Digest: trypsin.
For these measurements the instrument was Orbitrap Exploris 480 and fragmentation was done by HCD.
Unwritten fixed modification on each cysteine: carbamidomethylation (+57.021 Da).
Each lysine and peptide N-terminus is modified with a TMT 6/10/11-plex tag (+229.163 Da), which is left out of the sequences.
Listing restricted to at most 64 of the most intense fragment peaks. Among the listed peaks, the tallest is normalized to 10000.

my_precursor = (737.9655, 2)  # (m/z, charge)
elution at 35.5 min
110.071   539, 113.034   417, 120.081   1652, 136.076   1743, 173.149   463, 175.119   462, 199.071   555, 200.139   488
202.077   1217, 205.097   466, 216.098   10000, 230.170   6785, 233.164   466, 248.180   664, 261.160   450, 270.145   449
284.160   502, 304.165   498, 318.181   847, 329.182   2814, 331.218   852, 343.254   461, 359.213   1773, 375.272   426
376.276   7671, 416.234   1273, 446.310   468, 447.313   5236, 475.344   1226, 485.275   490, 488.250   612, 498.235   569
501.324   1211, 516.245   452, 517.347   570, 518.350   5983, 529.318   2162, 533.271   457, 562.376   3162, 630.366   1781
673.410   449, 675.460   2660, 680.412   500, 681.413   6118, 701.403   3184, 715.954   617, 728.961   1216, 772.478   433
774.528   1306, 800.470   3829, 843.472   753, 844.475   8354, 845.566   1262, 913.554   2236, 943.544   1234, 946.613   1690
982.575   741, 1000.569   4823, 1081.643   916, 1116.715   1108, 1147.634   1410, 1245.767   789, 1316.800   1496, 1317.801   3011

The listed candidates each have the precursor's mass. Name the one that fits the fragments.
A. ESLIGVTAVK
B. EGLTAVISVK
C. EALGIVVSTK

B

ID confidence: very high
Peak identities: 376.276: y1, 475.344: y2, 562.376: y3, 675.460: y4, 774.528: y5, 845.566: y6, 946.613: y7, 1116.715: y9, 359.213: b1, 416.234: b2, 529.318: b3, 630.366: b4, 701.403: b5, 800.470: b6, 913.554: b7, 982.575: b8-H2O, 1081.643: b9-H2O, 331.218: a1, 501.324: a3, 673.410: a5, 772.478: a6, 728.961: p-H2O(2+), 230.170: whole tag